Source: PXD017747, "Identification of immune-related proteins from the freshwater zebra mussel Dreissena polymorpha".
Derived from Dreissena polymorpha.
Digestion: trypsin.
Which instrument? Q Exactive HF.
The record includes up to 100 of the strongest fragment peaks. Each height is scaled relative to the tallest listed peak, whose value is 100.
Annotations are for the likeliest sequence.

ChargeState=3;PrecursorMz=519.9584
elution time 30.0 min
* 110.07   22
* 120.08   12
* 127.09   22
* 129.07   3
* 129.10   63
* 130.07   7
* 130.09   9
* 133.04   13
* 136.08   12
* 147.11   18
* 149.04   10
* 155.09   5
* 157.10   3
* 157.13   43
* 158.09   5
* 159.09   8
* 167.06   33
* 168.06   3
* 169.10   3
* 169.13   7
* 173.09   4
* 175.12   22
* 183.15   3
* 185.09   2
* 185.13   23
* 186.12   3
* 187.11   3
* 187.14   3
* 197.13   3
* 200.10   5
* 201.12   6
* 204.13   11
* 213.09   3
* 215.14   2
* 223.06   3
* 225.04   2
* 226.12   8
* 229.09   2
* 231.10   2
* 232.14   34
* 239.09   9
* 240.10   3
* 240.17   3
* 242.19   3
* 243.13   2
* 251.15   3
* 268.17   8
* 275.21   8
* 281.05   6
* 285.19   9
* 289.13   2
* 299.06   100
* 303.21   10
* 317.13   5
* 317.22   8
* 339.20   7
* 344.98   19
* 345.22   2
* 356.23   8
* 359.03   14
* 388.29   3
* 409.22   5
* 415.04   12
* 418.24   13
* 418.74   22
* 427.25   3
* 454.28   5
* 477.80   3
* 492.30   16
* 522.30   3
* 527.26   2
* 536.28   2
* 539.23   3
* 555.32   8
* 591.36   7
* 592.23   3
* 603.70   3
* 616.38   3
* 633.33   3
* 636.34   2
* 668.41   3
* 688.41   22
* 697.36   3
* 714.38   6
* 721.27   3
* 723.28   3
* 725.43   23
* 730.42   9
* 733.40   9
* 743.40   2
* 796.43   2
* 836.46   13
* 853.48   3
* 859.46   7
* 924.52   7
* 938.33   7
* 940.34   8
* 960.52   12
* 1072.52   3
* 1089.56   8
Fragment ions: 129.10: a1+, 130.09: y1-NH3+, 147.11: y1+, 157.10: b1+, 268.17: b2-NH3+, 275.21: y2+, 285.19: b2+, 339.20: b3-NH3+, 356.23: b3+, 388.29: y3+, 536.28: y9-H2O++, 616.38: y5+, 633.33: b11-H2O++, 730.42: y6+, 859.46: y7+, 960.52: y8+, 1072.52: y9-NH3+, 1089.56: y9+
Possible peptides: {"(carb)-LKALETENNNLKK": 0.45, "LK(carb)ALETENNNLKK": 0.40}
The doubt is over which residue is modified.
From protein: Translation elongation factor EF1B beta/delta subunit guanine nucleotide exchange domain-containing protein (DPMN_124029, A0A9D4GVE3) | Taxon: Dreissena polymorpha